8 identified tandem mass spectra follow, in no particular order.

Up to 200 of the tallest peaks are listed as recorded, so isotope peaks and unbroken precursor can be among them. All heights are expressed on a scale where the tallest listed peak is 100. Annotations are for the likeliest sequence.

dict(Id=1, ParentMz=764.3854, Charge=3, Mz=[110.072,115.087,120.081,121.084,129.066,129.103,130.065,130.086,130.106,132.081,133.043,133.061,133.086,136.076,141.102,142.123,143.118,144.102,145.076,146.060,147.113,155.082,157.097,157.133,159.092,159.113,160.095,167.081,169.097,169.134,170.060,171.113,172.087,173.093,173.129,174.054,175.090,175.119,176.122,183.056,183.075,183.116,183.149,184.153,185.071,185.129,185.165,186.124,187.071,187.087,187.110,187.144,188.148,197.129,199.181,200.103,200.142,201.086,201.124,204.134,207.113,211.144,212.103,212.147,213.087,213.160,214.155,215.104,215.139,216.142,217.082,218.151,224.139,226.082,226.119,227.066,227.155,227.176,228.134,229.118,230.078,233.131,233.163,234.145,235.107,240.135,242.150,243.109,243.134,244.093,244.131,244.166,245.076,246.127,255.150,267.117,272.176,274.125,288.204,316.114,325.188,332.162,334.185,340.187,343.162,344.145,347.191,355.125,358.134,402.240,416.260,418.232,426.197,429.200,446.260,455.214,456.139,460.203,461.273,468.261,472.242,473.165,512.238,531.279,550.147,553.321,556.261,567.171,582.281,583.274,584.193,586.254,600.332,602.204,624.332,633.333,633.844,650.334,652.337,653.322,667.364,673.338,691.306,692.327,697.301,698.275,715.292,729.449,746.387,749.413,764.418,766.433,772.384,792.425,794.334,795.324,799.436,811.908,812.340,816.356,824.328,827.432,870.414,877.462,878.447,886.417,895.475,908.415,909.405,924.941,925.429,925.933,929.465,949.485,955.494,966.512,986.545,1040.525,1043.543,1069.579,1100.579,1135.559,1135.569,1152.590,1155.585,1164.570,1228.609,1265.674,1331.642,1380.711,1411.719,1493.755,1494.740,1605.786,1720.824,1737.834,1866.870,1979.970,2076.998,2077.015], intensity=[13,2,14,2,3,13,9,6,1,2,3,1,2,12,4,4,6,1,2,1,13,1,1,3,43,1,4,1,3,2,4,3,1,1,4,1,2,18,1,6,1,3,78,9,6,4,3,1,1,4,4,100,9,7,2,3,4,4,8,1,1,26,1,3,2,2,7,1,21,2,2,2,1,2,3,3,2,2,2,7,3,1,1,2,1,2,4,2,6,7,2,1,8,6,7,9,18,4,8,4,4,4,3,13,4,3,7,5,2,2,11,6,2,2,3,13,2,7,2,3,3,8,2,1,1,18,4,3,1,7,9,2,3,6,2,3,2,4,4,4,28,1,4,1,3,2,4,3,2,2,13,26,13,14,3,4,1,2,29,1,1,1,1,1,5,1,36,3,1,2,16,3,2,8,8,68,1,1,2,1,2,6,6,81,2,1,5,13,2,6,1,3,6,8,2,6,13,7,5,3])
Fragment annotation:
110.072 Imm-H
159.092 Imm-W
160.095 Imm-W 13C
173.093 AE-CO internal
175.119 y1
176.122 y1 13C
183.075 AE-H2O internal
183.149 IP-CO internal
184.153 IP-CO internal 13C
187.144 a2
188.148 a2 13C
197.129 b2-H2O
201.086 AE internal
201.124 DI-CO internal
211.144 IP internal
212.147 IP internal 13C
214.155 QL-CO internal
215.139 b2
216.142 b2 13C
217.082 ED-CO internal
227.066 ED-H2O internal
229.118 DI internal
230.078 ND internal
242.150 QL internal
243.109 QN internal
243.134 IE internal
244.093 DQ internal
245.076 ED internal
288.204 y2
334.185 y5++
340.187 PIE internal
343.162 NDI internal
358.134 DQN internal
416.260 y3
455.214 PIED internal
473.165 DQND internal
553.321 y4
583.274 PIEDQ internal
624.332 y10-H2O++
650.334 y5-NH3
667.364 y5
749.413 y6-NH3
766.433 y6
811.908 y13++
877.462 y7-H2O
878.447 y7-NH3
895.475 y7
924.941 y15-H2O++
925.429 y15-NH3++
925.933 y15-NH3++ 13C
949.485 y8-NH3
966.512 y8
1135.569 y9-NH3
1152.590 y9
1265.674 y10
1380.711 y11
1494.740 y12
1605.786 y13-NH3
1720.824 b15-H2O
1737.834 y14
1866.870 y15
1979.970 y16
2077.015 y17
Sequences that fit:
* TIPIEDQNDIWAEVNHQLR, probability 99%

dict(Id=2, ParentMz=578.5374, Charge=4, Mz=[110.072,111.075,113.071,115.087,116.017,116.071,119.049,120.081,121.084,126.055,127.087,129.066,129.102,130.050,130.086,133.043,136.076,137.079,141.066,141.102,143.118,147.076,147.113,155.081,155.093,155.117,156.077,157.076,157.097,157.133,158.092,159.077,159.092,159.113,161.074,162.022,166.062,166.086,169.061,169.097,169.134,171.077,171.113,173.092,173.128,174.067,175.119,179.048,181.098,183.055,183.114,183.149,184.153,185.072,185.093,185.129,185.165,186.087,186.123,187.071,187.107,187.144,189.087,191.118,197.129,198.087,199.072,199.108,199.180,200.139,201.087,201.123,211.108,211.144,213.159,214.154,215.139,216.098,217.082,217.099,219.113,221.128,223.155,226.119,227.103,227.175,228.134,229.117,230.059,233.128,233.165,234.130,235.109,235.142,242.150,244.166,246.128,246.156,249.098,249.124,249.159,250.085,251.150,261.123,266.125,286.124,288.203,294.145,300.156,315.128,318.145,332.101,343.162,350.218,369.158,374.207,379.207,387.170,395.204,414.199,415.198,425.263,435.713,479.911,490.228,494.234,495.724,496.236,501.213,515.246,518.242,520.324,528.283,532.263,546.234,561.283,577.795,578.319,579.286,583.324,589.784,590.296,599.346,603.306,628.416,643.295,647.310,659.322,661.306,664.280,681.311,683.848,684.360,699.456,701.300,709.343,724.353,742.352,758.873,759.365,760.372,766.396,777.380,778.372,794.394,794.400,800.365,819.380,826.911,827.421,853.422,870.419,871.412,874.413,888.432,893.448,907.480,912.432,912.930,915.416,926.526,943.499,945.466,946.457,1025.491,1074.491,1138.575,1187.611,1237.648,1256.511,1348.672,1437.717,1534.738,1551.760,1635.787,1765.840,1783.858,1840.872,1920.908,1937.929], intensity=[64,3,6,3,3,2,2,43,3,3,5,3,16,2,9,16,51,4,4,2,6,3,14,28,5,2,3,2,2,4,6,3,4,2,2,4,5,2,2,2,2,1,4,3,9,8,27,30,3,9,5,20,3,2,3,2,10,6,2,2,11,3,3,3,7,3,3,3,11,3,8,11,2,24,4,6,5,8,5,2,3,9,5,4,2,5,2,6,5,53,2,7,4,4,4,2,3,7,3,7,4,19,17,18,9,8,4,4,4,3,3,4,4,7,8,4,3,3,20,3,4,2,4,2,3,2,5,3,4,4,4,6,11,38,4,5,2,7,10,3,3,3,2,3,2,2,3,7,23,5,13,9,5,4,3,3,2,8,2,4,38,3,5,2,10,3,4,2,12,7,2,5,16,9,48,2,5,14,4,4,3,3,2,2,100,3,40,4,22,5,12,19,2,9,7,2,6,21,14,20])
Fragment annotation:
110.072 Imm-H
111.075 Imm-H 13C
127.087 PG-CO internal
136.076 Imm-Y
137.079 Imm-Y 13C
155.081 PG internal
158.092 y1-NH3
173.092 AE-CO internal
175.119 y1
183.149 a2
184.153 a2 13C
185.165 VL-CO internal
186.087 NA internal
198.087 TN-H2O internal
200.139 QV-CO internal
201.087 AE internal
201.123 EV-CO internal
211.108 EV-H2O internal
211.144 b2
213.159 VL internal
216.098 TN internal
217.099 TN internal 13C
223.155 LH-CO internal
228.134 QV internal
229.117 EV internal
233.128 PY-CO internal
234.130 PY-CO internal 13C
251.150 LH internal
261.123 PY internal
266.125 HQ internal
286.124 PGM internal
300.156 AEV internal
315.128 NAE internal
318.145 YPG internal
350.218 VLH internal
374.207 b3
379.207 LHQ internal
387.170 PGMT internal
395.204 y3
414.199 NAEV internal
415.198 PYPG internal
435.713 y7-H2O++
479.911 y12+++
494.234 HQVE internal
501.213 PGMTN internal
528.283 b5
532.263 y4
561.283 y9-NH3++
643.295 y5-H2O
659.322 b6
661.306 y5
683.848 y11++
760.372 b7
826.911 y14++
870.419 y7-H2O
871.412 y7-NH3
874.413 b8
888.432 y7
912.432 y16-NH3++
912.930 y16-NH3++ 13C
1025.491 y8
1074.491 b10
1138.575 y9
1237.648 y10
1348.672 y11-H2O
1437.717 y12
1534.738 b14-NH3
1551.760 b14
1635.787 y14-NH3
1765.840 y15-H2O
1783.858 y15
1840.872 y16
1920.908 y17-NH3
1937.929 y17
Sequences that fit:
* IPYPGMTNAEVLHQVEHGYR, probability 99%

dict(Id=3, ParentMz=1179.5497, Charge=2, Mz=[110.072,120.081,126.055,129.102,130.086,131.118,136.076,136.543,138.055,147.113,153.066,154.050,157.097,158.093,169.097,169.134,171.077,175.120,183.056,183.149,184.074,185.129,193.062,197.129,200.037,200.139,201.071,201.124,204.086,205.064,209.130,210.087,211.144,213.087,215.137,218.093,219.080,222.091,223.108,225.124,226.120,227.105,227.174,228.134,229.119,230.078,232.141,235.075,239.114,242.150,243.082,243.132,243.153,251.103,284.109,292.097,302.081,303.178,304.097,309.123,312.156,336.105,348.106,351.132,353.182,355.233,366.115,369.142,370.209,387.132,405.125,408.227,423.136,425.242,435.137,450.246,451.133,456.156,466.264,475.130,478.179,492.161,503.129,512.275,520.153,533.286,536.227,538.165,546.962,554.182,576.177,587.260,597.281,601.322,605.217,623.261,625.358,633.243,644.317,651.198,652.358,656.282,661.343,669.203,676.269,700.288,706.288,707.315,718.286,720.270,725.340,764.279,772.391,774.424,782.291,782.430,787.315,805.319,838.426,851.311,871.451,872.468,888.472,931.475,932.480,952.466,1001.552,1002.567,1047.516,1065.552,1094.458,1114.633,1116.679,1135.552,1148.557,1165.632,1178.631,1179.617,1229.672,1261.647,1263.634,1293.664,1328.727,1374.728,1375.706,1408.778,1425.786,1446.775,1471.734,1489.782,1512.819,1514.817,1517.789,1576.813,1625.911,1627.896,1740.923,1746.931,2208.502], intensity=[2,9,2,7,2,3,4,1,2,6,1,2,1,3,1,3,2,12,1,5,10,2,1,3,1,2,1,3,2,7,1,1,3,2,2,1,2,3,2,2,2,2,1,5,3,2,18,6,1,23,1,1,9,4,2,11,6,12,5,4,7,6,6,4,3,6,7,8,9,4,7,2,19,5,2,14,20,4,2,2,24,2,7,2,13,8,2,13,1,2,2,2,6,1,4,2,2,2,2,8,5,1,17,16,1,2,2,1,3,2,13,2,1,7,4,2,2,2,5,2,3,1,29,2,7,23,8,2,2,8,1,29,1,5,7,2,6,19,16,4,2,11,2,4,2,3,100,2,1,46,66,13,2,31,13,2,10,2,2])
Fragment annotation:
120.081 Imm-F
158.093 y1-NH3
171.077 b2-CH4SO
175.120 y1
232.141 y2
235.075 b2
303.178 y3
304.097 GMD internal
312.156 PVD internal
348.106 b3-H2O
366.115 b3
405.125 b4-H2O
423.136 b4
425.242 PVDL internal
435.137 MGMD internal
450.246 y4
533.286 y5-CH4SO
554.182 b5
597.281 y5
651.198 b6-H2O
661.343 y6-CH4SO
669.203 b6
718.286 b7-CH4SO
725.340 y6
764.279 b7-H2O
774.424 y7-CH4SO
782.291 b7
805.319 b8-CH4SO
838.426 y7
851.311 b8-H2O
888.472 y8-CH4SO
952.466 y8
1001.552 y9-CH4SO
1065.552 y9
1114.633 y10-CH4SO
1229.672 y11-CH4SO
1293.664 y11
1328.727 y12-CH4SO
1374.728 y12-H2O
1375.706 y12-NH3
1425.786 y13-CH4SO
1489.782 y13
1512.819 y14-CH4SO
1576.813 y14
1625.911 y15-CH4SO
1740.923 y16-CH4SO
Sequences that fit:
* M(+15.99)SMGMDISPVDLINIQM(+15.99)FAGR, probability 90%
* MSM(+15.99)GMDISPVDLINIQM(+15.99)FAGR, probability 10%
The peaks do not settle the modification site.

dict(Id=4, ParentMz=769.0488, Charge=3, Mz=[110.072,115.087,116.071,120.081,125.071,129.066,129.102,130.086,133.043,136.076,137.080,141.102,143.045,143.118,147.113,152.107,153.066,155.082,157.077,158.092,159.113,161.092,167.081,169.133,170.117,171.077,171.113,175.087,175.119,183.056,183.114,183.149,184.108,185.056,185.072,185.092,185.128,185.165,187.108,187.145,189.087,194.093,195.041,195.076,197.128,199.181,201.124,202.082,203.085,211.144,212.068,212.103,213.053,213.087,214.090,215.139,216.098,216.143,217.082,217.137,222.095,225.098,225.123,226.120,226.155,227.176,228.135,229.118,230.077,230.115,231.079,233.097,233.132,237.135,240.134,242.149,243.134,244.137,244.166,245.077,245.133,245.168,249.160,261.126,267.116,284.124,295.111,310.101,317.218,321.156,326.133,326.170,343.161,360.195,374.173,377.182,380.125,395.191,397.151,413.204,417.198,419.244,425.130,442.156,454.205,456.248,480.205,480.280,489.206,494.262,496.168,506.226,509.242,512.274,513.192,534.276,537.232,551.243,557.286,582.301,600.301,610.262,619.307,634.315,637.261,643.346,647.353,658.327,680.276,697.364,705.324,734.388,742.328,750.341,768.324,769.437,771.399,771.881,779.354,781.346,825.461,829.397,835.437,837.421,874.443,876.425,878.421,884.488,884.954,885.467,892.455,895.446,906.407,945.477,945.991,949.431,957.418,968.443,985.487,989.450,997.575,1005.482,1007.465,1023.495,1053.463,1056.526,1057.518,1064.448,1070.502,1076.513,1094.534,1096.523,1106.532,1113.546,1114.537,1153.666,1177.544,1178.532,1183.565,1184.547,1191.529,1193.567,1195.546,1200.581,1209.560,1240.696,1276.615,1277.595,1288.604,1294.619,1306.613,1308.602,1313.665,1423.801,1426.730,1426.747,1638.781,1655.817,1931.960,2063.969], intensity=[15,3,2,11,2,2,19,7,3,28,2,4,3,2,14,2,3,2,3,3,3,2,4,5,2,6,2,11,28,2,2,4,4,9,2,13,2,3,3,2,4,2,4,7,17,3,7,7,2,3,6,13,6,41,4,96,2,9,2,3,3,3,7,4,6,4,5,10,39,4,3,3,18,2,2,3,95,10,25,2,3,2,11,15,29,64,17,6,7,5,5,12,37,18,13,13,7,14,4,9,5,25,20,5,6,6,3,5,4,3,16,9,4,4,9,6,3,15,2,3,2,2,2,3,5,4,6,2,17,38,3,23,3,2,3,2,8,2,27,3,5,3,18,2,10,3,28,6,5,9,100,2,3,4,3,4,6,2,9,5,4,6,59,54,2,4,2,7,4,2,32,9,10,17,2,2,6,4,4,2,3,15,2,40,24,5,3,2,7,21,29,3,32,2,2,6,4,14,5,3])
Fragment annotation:
129.102 y1-H2O
130.086 y1-NH3
133.043 Imm-C(cam)
136.076 Imm-Y
137.080 Imm-Y 13C
147.113 y1
215.139 a2
216.098 SGA internal
216.143 a2 13C
225.123 b2-H2O
226.155 y2-H2O
243.134 b2
244.137 b2 13C
244.166 y2
245.168 y2 13C
343.161 IND internal
374.173 b3
454.205 PNNQ internal
456.248 INDI internal
506.226 YIND internal
697.364 y6
825.461 y7
884.954 y16++
985.487 y8
1023.495 y18-NH3++
1056.526 y9
1096.523 y19++
1113.546 y10
1200.581 y11
1313.665 y12
1426.747 y13
1638.781 y15-NH3
1655.817 y15
1931.960 y17
Sequences that fit:
* LEMYINDILSGAC(+57.02)KPNNQPK, probability 99%

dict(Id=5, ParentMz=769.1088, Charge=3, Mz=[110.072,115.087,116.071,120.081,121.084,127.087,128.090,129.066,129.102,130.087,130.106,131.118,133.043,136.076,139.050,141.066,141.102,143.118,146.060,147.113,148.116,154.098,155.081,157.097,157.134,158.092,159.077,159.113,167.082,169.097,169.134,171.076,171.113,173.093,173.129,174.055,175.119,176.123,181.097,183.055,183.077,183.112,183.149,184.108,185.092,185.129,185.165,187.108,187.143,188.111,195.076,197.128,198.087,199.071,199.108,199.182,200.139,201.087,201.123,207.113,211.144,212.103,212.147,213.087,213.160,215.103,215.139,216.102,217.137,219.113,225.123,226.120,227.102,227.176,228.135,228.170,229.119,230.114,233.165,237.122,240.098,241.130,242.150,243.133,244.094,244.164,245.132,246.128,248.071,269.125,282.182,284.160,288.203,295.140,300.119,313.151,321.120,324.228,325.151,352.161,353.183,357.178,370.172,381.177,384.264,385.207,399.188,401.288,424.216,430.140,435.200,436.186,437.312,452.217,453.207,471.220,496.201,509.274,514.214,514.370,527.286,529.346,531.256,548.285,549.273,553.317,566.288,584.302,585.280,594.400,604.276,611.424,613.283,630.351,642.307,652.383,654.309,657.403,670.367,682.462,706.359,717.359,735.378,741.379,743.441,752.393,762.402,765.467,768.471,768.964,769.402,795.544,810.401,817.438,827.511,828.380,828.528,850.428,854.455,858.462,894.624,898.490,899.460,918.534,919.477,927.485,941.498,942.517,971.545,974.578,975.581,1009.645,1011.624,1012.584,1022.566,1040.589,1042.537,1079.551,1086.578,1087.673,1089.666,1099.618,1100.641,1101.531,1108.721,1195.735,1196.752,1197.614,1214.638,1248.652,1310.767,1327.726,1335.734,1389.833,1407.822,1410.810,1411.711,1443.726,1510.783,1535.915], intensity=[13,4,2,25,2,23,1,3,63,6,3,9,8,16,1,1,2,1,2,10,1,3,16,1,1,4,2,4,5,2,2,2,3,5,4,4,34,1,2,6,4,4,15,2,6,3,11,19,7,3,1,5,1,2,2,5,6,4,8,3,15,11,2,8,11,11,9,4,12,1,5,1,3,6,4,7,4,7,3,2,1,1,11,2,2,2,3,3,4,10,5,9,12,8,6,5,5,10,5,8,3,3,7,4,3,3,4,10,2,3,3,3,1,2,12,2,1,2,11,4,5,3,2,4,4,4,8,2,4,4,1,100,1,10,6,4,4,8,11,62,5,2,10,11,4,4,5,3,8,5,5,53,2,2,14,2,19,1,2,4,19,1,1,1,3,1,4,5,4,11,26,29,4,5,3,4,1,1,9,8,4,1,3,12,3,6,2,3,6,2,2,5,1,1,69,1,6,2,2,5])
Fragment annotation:
127.087 a2
128.090 a2 13C
141.102 AP-CO internal
155.081 b2
157.134 LA-CO internal
158.092 y1-NH3
159.113 SV-CO internal
169.097 AP internal
173.129 IS-CO internal
175.119 y1
176.123 y1 13C
183.112 IS-H2O internal
183.149 PI-CO internal
184.108 PN-CO internal
185.092 PD-CO internal
185.129 LA internal
185.165 VL-CO internal
187.108 SV internal
187.143 TI-CO internal
188.111 SV internal 13C
197.128 TI-H2O internal
199.182 IL-CO internal
201.123 IS internal
211.144 PI internal
212.103 PN internal
212.147 PI internal 13C
213.087 PD internal
213.160 VL internal
215.103 VD internal
215.139 TI internal
227.176 IL internal
228.170 VK internal
241.130 a3
269.125 b3
282.182 LAP internal
288.203 y2
295.140 PNT-H2O internal
300.119 PDS internal
313.151 PNT internal
324.228 PIL internal
352.161 b4-H2O
370.172 b4
384.264 y3-NH3
399.188 PDSV internal
401.288 y3
437.312 PILL internal
453.207 b5-H2O
471.220 b5
514.214 PDSVD internal
514.370 y4
527.286 PNTTI internal
566.288 b6-H2O
584.302 b6
594.400 y5-NH3
611.424 y5
613.283 PDSVDV internal
654.309 b7-NH3
682.462 y6
706.359 b14++
752.393 b8-H2O
795.544 y7
1009.645 y9
1195.735 y11
1197.614 b12
1310.767 y12
1407.822 y13
1411.711 b14
1510.783 b15
1535.915 y14
Sequences that fit:
* GPNTTISVKPDSVDVLAPILLR, probability 99%

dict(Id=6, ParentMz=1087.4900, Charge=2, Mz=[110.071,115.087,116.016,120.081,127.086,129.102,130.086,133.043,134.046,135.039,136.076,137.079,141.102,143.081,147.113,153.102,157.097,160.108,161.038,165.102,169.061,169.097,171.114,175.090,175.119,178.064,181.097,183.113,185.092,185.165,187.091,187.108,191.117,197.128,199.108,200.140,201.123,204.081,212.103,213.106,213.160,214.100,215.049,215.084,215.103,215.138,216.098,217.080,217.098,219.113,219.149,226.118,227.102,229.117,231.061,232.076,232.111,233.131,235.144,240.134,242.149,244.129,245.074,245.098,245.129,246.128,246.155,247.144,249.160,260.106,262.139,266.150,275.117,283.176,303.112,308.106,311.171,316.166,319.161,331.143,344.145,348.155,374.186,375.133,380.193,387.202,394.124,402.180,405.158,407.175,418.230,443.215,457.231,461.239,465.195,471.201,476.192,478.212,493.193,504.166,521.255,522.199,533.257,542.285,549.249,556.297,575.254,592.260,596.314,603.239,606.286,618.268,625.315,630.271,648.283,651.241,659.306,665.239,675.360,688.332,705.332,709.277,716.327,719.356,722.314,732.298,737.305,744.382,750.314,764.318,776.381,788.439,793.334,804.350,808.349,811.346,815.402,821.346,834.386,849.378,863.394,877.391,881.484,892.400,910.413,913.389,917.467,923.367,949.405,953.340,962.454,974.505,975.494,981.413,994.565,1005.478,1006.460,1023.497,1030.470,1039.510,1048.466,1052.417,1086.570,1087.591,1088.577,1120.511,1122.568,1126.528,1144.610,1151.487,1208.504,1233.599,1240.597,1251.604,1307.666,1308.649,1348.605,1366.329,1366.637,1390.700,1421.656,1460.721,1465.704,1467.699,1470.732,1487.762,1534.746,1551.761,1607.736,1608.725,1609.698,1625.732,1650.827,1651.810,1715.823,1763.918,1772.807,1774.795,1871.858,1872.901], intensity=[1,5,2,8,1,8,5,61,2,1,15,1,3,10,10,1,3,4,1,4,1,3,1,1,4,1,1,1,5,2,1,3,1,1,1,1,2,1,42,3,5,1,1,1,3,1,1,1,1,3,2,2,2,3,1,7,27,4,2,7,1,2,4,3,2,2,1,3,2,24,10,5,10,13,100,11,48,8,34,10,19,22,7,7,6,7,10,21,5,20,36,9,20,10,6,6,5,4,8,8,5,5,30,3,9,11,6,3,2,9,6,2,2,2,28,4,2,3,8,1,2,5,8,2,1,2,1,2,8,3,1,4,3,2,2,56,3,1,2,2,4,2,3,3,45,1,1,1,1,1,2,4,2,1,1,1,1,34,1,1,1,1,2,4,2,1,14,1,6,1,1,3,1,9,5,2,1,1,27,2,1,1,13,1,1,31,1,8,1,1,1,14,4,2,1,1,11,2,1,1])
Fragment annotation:
115.087 a2
120.081 Imm-F
129.102 y1-H2O
130.086 y1-NH3
133.043 Imm-C(cam)
134.046 Imm-C(cam) 13C
136.076 Imm-Y
137.079 Imm-Y 13C
143.081 b2
147.113 y1
157.097 VG internal
185.165 VI-CO internal
187.108 VD-CO internal
201.123 EV-CO internal
204.081 AC(+57.02)-CO internal
213.160 VI internal
215.103 VD internal
217.080 DE-CO internal
219.149 VF-CO internal
229.117 EV internal
231.061 DD internal
232.076 AC(+57.02) internal
232.111 C(+57.02)V-CO internal
244.129 y2-H2O
245.074 DE internal
247.144 VF internal
260.106 C(+57.02)V internal
262.139 y2
275.117 a3
303.112 b3
308.106 FC(+57.02) internal
319.161 y3
331.143 AC(+57.02)V internal
344.145 VDE internal
374.186 a4
375.133 C(+57.02)VD internal
394.124 YDD internal
402.180 b4
407.175 C(+57.02)VF internal
418.230 y4
443.215 VDEV internal
457.231 DEVI internal
478.212 AC(+57.02)VF internal
493.193 VYDD internal
521.255 a5
522.199 FC(+57.02)VD internal
533.257 y5
549.249 b5
630.271 y6-H2O
648.283 y6
709.277 b6
793.334 y7-H2O
808.349 b7
811.346 y7
892.400 y8-H2O
910.413 y8
923.367 b8
1023.497 y9
1052.417 b9
1122.568 y10
1151.487 b10
1233.599 y11-H2O
1251.604 y11
1366.637 y12
1465.704 y13
1607.736 y14-H2O
1625.732 y14
1772.807 y15
1871.858 y16
Sequences that fit:
* AAC(+57.02)VFC(+57.02)VDEVIVYDDVGDK, probability 99%

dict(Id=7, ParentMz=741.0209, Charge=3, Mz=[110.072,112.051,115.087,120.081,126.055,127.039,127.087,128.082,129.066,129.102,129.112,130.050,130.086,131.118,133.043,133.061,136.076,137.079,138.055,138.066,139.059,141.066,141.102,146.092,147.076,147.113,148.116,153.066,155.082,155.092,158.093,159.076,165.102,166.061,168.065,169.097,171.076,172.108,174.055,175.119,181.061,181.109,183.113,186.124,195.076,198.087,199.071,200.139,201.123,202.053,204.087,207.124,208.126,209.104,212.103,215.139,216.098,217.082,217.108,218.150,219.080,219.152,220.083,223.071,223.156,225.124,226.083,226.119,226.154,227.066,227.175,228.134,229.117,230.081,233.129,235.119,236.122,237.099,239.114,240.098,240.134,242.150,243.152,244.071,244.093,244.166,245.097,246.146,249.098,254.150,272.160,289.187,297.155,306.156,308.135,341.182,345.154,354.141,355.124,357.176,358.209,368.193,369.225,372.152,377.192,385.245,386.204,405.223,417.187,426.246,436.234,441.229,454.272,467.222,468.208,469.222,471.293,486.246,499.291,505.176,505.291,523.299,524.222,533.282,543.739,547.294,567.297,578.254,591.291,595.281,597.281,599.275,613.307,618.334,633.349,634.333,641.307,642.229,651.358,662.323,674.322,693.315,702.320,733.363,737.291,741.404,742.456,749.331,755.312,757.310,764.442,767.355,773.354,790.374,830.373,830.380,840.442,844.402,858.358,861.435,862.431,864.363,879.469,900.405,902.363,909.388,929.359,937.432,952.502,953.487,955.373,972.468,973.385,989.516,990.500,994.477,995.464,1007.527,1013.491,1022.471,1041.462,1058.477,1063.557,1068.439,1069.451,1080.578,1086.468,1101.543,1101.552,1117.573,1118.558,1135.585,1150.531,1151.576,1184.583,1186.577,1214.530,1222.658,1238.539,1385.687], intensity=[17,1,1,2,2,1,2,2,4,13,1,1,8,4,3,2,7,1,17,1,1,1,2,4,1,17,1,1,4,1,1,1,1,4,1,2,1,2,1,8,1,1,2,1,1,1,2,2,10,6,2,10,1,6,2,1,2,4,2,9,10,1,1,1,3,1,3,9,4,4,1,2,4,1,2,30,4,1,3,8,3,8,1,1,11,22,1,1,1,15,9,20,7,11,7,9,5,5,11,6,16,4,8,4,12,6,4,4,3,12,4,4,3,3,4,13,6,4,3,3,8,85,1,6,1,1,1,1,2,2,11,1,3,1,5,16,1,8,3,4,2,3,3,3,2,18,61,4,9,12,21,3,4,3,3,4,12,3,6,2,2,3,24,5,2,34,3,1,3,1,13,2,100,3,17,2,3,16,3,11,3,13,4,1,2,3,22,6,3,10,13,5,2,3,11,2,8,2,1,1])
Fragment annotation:
110.072 Imm-H
129.102 y1-H2O
130.086 y1-NH3
133.043 Imm-C(cam)
147.113 y1
148.116 y1 13C
155.082 b2-CH4SO
181.109 HA-CO internal
199.071 TD-H2O internal
200.139 y2-H2O
201.123 y2-NH3
207.124 PH-CO internal
208.126 PH-CO internal 13C
209.104 HA internal
216.098 QD-CO internal
217.082 TD internal
218.150 y2
219.080 b2
219.152 y2 13C
220.083 b2 13C
226.119 QP internal
229.117 DI internal
235.119 PH internal
236.122 PH internal 13C
242.150 IQ internal
243.152 IQ internal 13C
244.093 QD internal
245.097 QD internal 13C
272.160 y3-NH3
289.187 y3
306.156 PHA internal
357.176 DIQ internal
372.152 QQD internal
377.192 PHAA internal
405.223 b4-CH4SO
426.246 y4
441.229 a4
469.222 b4
523.299 y5
533.282 b5-CH4SO
543.739 b9++
597.281 b5
634.333 y6-NH3
651.358 y6
693.315 b6-CH4SO
757.310 b6
764.442 y7
858.358 b7
879.469 y8
909.388 b8-CH4SO
955.373 b8-H2O
973.385 b8
989.516 y9-H2O
990.500 y9-NH3
1007.527 y9
1022.471 b9-CH4SO
1058.477 a9
1069.451 b9-NH3
1086.468 b9
1117.573 y10-H2O
1118.558 y10-NH3
1135.585 y10
1150.531 b10-CH4SO
1214.530 b10
Sequences that fit:
* AM(+15.99)LHQC(+57.02)TDIQQDLQPHAAK, probability 99%

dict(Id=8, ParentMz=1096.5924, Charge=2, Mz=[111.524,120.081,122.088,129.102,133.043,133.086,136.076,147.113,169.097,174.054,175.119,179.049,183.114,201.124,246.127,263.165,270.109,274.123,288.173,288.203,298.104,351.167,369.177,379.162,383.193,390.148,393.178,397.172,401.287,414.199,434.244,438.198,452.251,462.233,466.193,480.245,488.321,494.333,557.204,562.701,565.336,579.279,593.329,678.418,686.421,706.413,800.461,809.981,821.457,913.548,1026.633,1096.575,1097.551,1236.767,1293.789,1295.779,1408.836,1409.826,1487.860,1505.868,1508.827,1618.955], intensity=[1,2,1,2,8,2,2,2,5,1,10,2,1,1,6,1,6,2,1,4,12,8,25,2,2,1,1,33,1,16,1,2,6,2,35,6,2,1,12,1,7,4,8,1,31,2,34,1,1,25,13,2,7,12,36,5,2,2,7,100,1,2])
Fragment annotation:
133.043 Imm-C(cam)
175.119 y1
183.114 SL-H2O internal
201.124 SL internal
246.127 C(+57.02)L-CO internal
270.109 PDG internal
274.123 C(+57.02)L internal
288.203 y2
298.104 b3-NH3
383.193 LPDG internal
397.172 b4-NH3
401.287 y3
414.199 b4
480.245 PDGPL internal
488.321 y4
557.204 b5-NH3
593.329 PDGPLL internal
686.421 y6
800.461 y7
809.981 y15++
913.548 y8
1026.633 y9
1236.767 y11
1293.789 y12
1487.860 y14-H2O
1505.868 y14
1618.955 y15
Sequences that fit:
* QGEVC(+57.02)LPDGPLLLNPTSLLR, probability 99%

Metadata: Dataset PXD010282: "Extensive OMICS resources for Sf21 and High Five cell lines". The study covers Spodoptera frugiperda and Trichoplusia ni. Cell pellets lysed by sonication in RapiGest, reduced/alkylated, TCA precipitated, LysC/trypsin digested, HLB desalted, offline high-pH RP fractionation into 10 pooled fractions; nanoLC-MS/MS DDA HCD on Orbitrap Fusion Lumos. The sample was digested using trypsin. The peak lists were processed by MaxQuant, which moves fragments of known charge to their 1+ m/z.